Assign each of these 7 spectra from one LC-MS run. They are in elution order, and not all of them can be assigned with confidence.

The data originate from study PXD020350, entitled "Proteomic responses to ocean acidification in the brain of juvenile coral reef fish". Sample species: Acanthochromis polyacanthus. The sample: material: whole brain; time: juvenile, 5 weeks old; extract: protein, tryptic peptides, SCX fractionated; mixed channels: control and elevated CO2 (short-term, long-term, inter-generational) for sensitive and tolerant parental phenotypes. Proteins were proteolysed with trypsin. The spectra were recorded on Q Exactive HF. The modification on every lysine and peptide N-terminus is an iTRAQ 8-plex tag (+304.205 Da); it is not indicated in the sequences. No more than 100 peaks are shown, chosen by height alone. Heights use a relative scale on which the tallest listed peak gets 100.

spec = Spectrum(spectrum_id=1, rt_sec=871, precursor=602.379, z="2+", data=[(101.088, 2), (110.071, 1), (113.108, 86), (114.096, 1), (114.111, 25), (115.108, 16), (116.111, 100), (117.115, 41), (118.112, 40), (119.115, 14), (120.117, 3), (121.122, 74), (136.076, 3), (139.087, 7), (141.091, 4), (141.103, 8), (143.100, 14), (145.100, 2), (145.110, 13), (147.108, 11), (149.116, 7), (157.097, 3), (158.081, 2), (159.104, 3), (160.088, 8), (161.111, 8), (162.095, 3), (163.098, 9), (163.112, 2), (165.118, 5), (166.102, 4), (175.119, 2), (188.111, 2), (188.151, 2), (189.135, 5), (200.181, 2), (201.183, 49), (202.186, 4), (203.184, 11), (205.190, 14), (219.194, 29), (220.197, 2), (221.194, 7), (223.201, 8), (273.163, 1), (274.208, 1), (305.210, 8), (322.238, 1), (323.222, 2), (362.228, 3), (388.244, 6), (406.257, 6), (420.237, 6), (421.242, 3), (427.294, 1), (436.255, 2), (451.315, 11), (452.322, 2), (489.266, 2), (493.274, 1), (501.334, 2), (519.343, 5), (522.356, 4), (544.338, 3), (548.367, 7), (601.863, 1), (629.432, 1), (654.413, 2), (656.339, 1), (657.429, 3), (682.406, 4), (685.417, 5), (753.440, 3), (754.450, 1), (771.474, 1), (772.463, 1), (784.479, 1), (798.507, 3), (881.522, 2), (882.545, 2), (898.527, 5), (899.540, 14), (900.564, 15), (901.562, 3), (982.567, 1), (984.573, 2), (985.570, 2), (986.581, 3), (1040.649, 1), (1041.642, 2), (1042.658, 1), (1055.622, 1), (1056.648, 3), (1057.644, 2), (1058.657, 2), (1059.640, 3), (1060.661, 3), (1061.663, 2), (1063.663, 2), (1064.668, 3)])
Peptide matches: {"TIFLLHR": "likely, 75%"}
Peak identities: 175.119 y1 +R, 685.417 y5, 798.507 y6 +I, 406.257 b1 +T, 519.343 b2 +I, 501.334 b2-H2O, 110.071 immonium H, 305.210 whole tag, 113.108 reporter, 114.111 reporter, 115.108 reporter, 116.111 reporter, 117.115 reporter, 118.112 reporter, 119.115 reporter, 120.117 reporter, 121.122 reporter

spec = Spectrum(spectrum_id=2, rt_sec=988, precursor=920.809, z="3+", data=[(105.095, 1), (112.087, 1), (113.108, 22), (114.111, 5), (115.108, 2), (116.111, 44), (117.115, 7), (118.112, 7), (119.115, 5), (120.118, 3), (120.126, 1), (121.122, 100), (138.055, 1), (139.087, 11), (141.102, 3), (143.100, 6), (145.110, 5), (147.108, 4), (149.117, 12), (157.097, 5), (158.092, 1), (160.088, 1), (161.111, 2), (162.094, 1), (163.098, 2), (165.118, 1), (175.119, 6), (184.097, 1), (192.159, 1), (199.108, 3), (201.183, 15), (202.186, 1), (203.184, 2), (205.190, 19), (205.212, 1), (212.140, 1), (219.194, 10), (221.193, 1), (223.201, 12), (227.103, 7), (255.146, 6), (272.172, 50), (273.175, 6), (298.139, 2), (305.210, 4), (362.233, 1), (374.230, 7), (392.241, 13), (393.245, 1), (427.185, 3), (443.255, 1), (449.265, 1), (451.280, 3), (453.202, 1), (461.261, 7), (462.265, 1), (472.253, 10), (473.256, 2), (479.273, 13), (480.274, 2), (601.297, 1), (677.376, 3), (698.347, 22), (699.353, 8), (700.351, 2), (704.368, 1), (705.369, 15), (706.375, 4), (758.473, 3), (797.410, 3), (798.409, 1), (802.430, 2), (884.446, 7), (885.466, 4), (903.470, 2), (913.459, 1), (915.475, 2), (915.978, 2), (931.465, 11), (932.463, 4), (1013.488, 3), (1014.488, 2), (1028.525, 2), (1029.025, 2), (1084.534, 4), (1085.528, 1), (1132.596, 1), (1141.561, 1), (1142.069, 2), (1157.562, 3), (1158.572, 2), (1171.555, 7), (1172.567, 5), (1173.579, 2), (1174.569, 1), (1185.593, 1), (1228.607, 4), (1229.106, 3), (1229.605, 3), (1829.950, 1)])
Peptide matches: {"SSPEPEPEKSAESVPEAEPR": "near certain, 99%"}
Peak identities: 175.119 y1 +R, 272.172 y2 +P, 472.253 y4 +AE, 601.297 y5 +E, 698.347 y6 +P, 797.410 y7 +V, 884.446 y8 +S, 1013.488 y9 +E, 1084.534 y10 +A, 1171.555 y11 +S, 1829.950 y14 +PEK, 915.475 y14 2+, 1141.561 y18 2+, 392.241 b1 +S, 479.273 b2 +S, 705.369 b4 +PE, 802.430 b5 +P, 931.465 b6 +E, 1028.525 b7 +P, 1157.562 b8 +E, 158.092 y1-NH3, 255.146 y2-NH3, 461.261 b2-H2O, 913.459 b6-H2O, 451.280 a2, 677.376 a4, 903.470 a6, 199.108 PE-CO internal, 227.103 PE internal, 298.139 PEA internal, 427.185 PEAE internal, 112.087 immonium R-NH3, 305.210 whole tag, 113.108 reporter, 114.111 reporter, 115.108 reporter, 116.111 reporter, 117.115 reporter, 118.112 reporter, 119.115 reporter, 120.118 reporter, 121.122 reporter, 273.175 y2 M+1, 393.245 b1 M+1, 462.265 b2-H2O M+1, 473.256 y4 M+1, 480.274 b2 M+1, 699.353 y6 M+1, 700.351 y6 M+2, 706.375 b4 M+1, 798.409 y7 M+1, 915.978 y14 2+ M+1, 932.463 b6 M+1, 1014.488 y9 M+1, 1085.528 y10 M+1, 1142.069 y18 2+ M+1, 1158.572 b8 M+1, 1172.567 y11 M+1, 1173.579 y11 M+2

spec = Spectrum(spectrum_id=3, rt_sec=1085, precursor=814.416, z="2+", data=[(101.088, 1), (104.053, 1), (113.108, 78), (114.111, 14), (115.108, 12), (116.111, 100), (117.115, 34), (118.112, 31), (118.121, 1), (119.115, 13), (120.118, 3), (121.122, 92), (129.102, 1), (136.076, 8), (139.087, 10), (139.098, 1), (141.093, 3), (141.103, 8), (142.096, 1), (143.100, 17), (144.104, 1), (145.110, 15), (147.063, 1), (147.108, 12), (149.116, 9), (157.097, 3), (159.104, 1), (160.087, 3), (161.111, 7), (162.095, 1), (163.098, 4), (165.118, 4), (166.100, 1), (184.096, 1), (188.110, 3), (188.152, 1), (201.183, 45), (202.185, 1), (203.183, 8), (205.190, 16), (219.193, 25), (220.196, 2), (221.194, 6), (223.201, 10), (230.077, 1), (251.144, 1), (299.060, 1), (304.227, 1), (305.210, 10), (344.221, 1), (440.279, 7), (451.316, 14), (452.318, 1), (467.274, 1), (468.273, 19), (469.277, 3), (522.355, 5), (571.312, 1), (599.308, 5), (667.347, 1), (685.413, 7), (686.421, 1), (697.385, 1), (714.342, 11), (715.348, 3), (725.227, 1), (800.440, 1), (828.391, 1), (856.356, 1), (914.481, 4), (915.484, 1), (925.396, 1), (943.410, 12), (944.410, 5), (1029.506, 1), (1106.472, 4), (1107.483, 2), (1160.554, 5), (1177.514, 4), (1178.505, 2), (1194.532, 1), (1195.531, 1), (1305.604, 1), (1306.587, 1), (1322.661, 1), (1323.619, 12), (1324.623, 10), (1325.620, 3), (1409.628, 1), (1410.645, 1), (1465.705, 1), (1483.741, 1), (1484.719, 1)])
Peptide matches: {"YMDNDYAK": "near certain, 99%"}
Peak identities: 451.316 y1 +K, 522.355 y2 +A, 685.413 y3 +Y, 800.440 y4 +D, 914.481 y5 +N, 1029.506 y6 +D, 1160.554 y7 +M, 468.273 b1 +Y, 599.308 b2 +M, 714.342 b3 +D, 828.391 b4 +N, 943.410 b5 +D, 1106.472 b6 +Y, 1177.514 b7 +A, 925.396 b5-H2O, 440.279 a1, 571.312 a2, 104.053 immonium M, 136.076 immonium Y, 305.210 whole tag, 113.108 reporter, 114.111 reporter, 115.108 reporter, 116.111 reporter, 117.115 reporter, 118.112 reporter, 118.121 reporter, 119.115 reporter, 120.118 reporter, 121.122 reporter, 452.318 y1 M+1, 469.277 b1 M+1, 686.421 y3 M+1, 715.348 b3 M+1, 915.484 y5 M+1, 944.410 b5 M+1, 1107.483 b6 M+1

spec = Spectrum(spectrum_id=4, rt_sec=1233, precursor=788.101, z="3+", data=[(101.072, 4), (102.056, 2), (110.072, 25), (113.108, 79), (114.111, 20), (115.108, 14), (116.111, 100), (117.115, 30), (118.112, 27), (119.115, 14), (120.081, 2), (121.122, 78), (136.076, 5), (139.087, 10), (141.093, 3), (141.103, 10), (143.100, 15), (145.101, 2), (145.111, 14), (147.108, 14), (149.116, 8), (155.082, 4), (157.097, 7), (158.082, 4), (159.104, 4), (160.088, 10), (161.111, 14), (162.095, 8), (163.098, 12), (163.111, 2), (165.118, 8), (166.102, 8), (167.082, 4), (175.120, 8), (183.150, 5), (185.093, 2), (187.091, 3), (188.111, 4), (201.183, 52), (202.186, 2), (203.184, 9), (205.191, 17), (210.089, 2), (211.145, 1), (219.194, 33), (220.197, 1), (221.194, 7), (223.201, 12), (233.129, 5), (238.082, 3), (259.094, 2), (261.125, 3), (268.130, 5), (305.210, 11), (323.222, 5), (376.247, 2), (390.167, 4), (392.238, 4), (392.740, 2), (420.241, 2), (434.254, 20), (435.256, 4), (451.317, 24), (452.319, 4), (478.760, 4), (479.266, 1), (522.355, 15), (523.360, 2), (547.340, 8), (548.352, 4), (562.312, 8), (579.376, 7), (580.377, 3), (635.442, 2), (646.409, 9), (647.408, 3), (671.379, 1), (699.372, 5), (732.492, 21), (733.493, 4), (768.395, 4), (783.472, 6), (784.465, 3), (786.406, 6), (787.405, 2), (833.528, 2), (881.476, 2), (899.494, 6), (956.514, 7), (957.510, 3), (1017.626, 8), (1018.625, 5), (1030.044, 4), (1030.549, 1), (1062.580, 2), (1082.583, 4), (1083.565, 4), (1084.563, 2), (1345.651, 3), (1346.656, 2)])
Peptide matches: {"EQHSLGPYEPSTPLAK": "near certain, 99%"}
Peak identities: 451.317 y1 +K, 522.355 y2 +A, 635.442 y3 +L, 732.492 y4 +P, 833.528 y5 +T, 1017.626 y7 +PS, 434.254 b1 +E, 562.312 b2 +Q, 699.372 b3 +H, 786.406 b4 +S, 899.494 b5 +L, 956.514 b6 +G, 478.760 b6 2+, 1345.651 b9 +PYE, 768.395 b4-H2O, 881.476 b5-H2O, 671.379 a3, 390.167 PYE internal, 101.072 immonium Q, 102.056 immonium E, 110.072 immonium H, 136.076 immonium Y, 305.210 whole tag, 113.108 reporter, 114.111 reporter, 115.108 reporter, 116.111 reporter, 117.115 reporter, 118.112 reporter, 119.115 reporter, 121.122 reporter, 435.256 b1 M+1, 452.319 y1 M+1, 479.266 b6 2+ M+1, 523.360 y2 M+1, 733.493 y4 M+1, 787.405 b4 M+1, 957.510 b6 M+1, 1018.625 y7 M+1, 1346.656 b9 M+1

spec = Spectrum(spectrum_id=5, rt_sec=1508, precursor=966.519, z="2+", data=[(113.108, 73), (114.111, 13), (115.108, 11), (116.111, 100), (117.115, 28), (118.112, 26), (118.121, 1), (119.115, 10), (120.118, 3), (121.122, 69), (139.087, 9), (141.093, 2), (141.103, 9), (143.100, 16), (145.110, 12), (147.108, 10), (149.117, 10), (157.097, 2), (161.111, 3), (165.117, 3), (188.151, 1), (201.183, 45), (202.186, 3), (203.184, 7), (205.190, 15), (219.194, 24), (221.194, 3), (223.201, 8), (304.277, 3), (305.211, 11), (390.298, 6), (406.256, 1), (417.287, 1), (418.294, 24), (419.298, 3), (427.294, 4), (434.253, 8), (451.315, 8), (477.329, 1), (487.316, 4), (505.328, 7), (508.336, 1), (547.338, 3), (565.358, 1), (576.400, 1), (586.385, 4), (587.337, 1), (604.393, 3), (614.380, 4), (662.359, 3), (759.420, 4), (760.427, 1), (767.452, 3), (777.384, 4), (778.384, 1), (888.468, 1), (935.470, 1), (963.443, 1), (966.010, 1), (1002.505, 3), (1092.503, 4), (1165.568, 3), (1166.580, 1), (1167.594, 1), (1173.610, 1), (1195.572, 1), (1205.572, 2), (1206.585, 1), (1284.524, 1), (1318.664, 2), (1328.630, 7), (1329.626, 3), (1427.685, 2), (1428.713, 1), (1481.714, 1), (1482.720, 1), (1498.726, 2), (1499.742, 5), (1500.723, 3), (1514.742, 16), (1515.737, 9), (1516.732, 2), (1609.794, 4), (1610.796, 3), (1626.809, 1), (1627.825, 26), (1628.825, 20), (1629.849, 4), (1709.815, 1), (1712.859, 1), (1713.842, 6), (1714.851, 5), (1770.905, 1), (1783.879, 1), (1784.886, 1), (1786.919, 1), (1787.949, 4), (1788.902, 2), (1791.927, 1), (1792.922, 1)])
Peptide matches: {"EIDDGEEIIYK": "very likely, 90%"}
Peak identities: 451.315 y1 +K, 614.380 y2 +Y, 434.253 b1 +E, 547.338 b2 +I, 662.359 b3 +D, 777.384 b4 +D, 963.443 b6 +GE, 1092.503 b7 +E, 1205.572 b8 +I, 1318.664 b9 +I, 1481.714 b10 +Y, 406.256 a1, 305.211 whole tag, 113.108 reporter, 114.111 reporter, 115.108 reporter, 116.111 reporter, 117.115 reporter, 118.112 reporter, 118.121 reporter, 119.115 reporter, 120.118 reporter, 121.122 reporter, 778.384 b4 M+1, 1206.585 b8 M+1, 1482.720 b10 M+1

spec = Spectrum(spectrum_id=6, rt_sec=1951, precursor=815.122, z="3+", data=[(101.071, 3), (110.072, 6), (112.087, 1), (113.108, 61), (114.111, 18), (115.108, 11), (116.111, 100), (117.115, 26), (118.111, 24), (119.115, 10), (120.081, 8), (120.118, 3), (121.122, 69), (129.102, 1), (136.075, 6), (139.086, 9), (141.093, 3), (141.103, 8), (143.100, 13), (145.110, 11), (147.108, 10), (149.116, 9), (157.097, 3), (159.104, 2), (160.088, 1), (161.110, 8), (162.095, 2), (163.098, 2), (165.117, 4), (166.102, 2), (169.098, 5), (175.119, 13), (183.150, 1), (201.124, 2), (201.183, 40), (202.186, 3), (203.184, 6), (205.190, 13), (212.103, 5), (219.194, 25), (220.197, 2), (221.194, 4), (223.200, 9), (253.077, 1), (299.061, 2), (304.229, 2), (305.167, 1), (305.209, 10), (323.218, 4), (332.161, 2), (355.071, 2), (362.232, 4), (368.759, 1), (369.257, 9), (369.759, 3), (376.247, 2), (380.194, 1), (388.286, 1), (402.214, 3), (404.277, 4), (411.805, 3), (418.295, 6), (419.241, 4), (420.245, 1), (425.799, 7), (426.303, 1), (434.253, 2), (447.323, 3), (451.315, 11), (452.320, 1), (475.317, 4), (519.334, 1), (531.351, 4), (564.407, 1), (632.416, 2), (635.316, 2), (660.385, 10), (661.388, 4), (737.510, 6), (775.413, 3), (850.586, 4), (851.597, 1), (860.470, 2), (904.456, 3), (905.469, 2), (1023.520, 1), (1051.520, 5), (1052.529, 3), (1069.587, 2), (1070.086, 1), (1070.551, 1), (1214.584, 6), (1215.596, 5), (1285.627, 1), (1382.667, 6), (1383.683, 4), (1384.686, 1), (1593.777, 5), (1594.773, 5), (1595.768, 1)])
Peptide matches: {"KIPNPAYFEDLQPFR": "near certain, 99%"}
Peak identities: 175.119 y1 +R, 419.241 y3 +PF, 660.385 y5 +LQ, 775.413 y6 +D, 904.456 y7 +E, 1051.520 y8 +F, 1214.584 y9 +Y, 1285.627 y10 +A, 1382.667 y11 +P, 1593.777 y13 +PN, 737.510 b1 +K, 369.257 b1 2+, 850.586 b2 +I, 425.799 b2 2+, 531.351 b4 2+ +PN, 305.167 y2-NH3, 402.214 y3-NH3, 332.161 PAY internal, 380.194 PNPA internal, 101.071 immonium Q, 112.087 immonium R-NH3, 136.075 immonium Y, 113.108 reporter, 114.111 reporter, 115.108 reporter, 116.111 reporter, 117.115 reporter, 118.111 reporter, 119.115 reporter, 120.118 reporter, 121.122 reporter, 369.759 b1 2+ M+1, 420.245 y3 M+1, 426.303 b2 2+ M+1, 661.388 y5 M+1, 1052.529 y8 M+1, 1215.596 y9 M+1, 1594.773 y13 M+1, 1595.768 y13 M+2

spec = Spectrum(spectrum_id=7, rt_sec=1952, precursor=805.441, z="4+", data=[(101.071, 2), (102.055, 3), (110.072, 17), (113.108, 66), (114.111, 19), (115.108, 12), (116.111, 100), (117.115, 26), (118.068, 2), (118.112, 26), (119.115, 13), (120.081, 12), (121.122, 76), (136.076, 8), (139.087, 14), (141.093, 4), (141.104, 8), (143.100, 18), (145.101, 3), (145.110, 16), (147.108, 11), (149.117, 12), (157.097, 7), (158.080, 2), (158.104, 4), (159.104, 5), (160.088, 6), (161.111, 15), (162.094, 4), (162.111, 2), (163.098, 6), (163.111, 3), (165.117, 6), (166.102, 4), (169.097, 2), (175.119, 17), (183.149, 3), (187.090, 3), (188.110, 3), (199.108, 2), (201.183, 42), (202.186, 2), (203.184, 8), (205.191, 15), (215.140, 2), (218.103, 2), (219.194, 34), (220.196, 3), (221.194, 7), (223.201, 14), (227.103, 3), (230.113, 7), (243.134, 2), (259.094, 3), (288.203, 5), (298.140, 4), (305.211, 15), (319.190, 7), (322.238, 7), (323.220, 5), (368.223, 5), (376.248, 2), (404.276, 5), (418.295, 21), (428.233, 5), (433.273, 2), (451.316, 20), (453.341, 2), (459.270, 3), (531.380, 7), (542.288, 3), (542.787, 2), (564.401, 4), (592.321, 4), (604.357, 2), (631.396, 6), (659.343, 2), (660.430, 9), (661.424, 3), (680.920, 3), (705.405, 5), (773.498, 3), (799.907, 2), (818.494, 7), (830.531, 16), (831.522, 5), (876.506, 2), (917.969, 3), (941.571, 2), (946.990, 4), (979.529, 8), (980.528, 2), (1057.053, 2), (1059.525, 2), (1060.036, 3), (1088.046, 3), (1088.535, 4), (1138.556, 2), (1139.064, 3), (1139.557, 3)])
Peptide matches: {"ILELGITGPEGHVLSRPEEVEAEAVNR": "near certain, 99%"}
Peak identities: 175.119 y1 +R, 459.270 y4 +AVN, 659.343 y6 +AE, 799.907 y14 2+, 917.969 y16 2+ +HV, 1059.525 y19 2+ +PEG, 1088.046 y20 2+ +G, 1138.556 y21 2+ +T, 418.295 b1 +I, 531.380 b2 +L, 660.430 b3 +E, 773.498 b4 +L, 830.531 b5 +G, 102.055 immonium E, 110.072 immonium H, 305.211 whole tag, 113.108 reporter, 114.111 reporter, 115.108 reporter, 116.111 reporter, 117.115 reporter, 118.112 reporter, 119.115 reporter, 121.122 reporter, 1060.036 y19 2+ M+1, 1139.064 y21 2+ M+1, 1139.557 y21 2+ M+2